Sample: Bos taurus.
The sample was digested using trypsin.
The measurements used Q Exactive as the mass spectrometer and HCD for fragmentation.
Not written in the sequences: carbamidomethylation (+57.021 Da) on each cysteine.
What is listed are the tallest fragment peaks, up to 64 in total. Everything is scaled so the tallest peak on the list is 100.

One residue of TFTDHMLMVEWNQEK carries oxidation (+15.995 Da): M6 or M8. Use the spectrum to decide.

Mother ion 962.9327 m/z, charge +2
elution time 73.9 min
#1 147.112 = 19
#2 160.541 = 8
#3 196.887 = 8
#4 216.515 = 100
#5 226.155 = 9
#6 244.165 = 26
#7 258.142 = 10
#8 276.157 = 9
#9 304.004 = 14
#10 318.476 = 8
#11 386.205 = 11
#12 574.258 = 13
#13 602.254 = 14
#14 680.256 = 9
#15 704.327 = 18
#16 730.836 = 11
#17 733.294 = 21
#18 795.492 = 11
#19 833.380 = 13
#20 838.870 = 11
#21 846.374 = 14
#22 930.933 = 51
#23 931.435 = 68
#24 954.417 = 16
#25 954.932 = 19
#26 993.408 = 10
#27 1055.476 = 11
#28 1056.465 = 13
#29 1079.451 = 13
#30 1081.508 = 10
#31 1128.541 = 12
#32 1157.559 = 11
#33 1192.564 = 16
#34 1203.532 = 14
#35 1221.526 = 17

The modified residue is M8: TFTDHMLM(+15.99)VEWNQEK. Agreement with b6+ at 733.294, b7+ at 846.374 and y9+ at 1192.564 is found for M8 but not for M6.

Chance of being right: 0.99
Fragment assignments:
y1+	147.112
y2-H2O+	258.142
y2+	276.157
y3-H2O+	386.205
a5+	574.258
b5+	602.254
y5+	704.327
y11++	730.836
b6+	733.294
y6+	833.380
y13++	838.870
b7+	846.374
precursor-CH4SO++	930.933
precursor-CH4SO++ isotope	931.435
precursor-NH3++	954.417
b8+	993.408
y9+	1192.564
b10-H2O+	1203.532
b10+	1221.526